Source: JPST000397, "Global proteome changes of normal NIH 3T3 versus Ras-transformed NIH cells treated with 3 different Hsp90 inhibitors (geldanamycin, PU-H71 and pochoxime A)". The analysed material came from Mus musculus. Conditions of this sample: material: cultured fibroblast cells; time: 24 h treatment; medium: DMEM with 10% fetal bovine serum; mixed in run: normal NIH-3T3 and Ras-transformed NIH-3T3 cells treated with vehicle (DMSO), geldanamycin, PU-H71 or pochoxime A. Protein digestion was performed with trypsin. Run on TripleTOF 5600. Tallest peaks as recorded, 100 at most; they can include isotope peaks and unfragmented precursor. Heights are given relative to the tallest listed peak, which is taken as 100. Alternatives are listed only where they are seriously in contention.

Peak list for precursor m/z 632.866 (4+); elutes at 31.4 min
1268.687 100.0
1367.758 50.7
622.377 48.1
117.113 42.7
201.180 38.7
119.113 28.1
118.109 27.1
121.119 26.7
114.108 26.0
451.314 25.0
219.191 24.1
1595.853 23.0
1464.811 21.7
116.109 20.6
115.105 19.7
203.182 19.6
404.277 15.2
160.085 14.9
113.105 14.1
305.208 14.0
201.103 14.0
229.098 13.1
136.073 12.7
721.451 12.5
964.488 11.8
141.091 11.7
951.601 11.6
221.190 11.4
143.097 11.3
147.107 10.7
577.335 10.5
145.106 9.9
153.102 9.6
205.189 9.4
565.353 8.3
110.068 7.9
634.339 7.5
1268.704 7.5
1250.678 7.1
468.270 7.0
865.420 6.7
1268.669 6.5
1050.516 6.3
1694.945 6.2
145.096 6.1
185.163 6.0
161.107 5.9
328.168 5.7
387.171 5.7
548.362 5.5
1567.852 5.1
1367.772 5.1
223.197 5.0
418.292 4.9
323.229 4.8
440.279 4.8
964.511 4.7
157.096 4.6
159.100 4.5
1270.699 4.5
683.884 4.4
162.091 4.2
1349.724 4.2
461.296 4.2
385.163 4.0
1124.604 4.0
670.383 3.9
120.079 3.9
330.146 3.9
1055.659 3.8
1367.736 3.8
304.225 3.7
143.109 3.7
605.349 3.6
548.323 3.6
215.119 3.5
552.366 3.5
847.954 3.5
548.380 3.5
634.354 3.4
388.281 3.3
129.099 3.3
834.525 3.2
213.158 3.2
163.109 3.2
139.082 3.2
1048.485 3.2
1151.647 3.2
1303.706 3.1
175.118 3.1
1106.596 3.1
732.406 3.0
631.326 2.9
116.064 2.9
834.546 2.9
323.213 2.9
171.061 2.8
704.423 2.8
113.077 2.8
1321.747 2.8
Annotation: [(451.314, "y1 +K[iTRAQ8plex]"), (565.353, "y2 +N"), (622.377, "y3 +G"), (721.451, "y4 +V"), (834.525, "y5 +L"), (404.277, "b1 +[iTRAQ8plex]-V"), (951.601, "b3 +K[iTRAQ8plex]D"), (577.335, "b5^2+ +SD"), (1268.687, "b6 +D"), (1367.758, "b7 +V"), (1464.811, "b8 +P"), (1595.853, "b9 +M"), (1694.945, "b10 +V"), (847.954, "b10^2+"), (548.323, "y2-17"), (605.349, "y3-17"), (704.423, "y4-17"), (1250.678, "b6-18"), (1349.724, "b7-18"), (1567.852, "a9"), (157.096, "internal VG"), (185.163, "internal VL-28"), (201.103, "internal PM-28"), (213.158, "internal VL"), (229.098, "internal PM"), (328.168, "internal VPM"), (113.105, "tag reporter"), (114.108, "tag reporter"), (115.105, "tag reporter"), (116.109, "tag reporter"), (117.113, "tag reporter"), (118.109, "tag reporter"), (119.113, "tag reporter"), (121.119, "tag reporter")]
Likeliest peptide: [iTRAQ8plex]-VK[iTRAQ8plex]DSDDVPMVLVGNK[iTRAQ8plex] - 0.99
Bond coverage: 12 of 14
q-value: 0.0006
Neutral mass: 2527.435 Da
Residues whose order the peaks leave open: K2-D3, S4-D5